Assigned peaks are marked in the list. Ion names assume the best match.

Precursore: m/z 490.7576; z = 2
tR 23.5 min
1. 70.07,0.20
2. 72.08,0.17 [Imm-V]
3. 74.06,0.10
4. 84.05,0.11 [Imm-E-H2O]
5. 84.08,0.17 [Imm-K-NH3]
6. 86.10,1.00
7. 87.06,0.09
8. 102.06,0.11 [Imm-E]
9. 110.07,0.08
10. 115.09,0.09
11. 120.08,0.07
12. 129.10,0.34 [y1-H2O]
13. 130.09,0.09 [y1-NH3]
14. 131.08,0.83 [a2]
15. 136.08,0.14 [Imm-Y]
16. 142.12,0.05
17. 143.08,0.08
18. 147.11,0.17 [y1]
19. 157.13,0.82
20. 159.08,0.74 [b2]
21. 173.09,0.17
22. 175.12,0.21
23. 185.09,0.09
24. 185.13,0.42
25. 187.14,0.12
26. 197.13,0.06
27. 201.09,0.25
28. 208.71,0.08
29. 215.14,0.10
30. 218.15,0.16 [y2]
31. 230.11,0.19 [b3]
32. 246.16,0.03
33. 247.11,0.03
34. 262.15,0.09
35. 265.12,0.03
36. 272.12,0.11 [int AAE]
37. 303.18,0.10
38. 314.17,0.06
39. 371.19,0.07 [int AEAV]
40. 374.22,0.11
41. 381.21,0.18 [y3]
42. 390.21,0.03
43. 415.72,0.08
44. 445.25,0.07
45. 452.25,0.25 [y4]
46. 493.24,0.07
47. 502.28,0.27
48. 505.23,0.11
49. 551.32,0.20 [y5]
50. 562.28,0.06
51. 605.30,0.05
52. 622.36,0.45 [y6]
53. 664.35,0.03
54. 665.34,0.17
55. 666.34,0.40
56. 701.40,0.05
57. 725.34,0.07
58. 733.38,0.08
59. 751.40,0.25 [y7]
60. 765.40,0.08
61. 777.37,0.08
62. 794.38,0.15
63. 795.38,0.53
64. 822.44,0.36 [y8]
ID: SAAEAVAYAK
Conf.: near certain, 99%
Mods: none; Elemental formula: C43H69N11O15; Monoisotopic mass: 979.4975 Da; Error: +3.2 ppm; Matched intensity: 42%; Backbone bonds with an ion: 8 of 9; Measured neutral mass: 979.501 Da; Residues whose order the peaks leave open: S1-A2
Further peaks fit a co-eluting peptide: AIEYGAAGAR/2 at m/z 489.75, with 175.12 is y1, 185.13 is b2, 246.16 is y2, 303.18 is y3, 314.17 is b3, 374.22 is y4, 445.25 is y5, 502.28 is y6, 665.34 is y7, 794.38 is y8

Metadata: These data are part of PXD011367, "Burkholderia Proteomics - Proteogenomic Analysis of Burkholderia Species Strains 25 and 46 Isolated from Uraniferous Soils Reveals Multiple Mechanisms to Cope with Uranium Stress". The sample derives from Burkholderia sp. H5.7(2011). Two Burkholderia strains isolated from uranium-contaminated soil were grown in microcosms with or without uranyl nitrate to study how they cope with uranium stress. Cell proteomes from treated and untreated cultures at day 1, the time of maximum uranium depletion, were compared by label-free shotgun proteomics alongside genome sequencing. Experimental condition: strain: SRS-46; genome: SAMN08567954; material: cells; treatment: untreated (no uranium); dose: 0 µM uranium; time: 1 day; medium: 4 M medium with 0.04% yeast extract. Digestion of the proteins employed trypsin. Measurements were performed with Q Exactive as the instrument.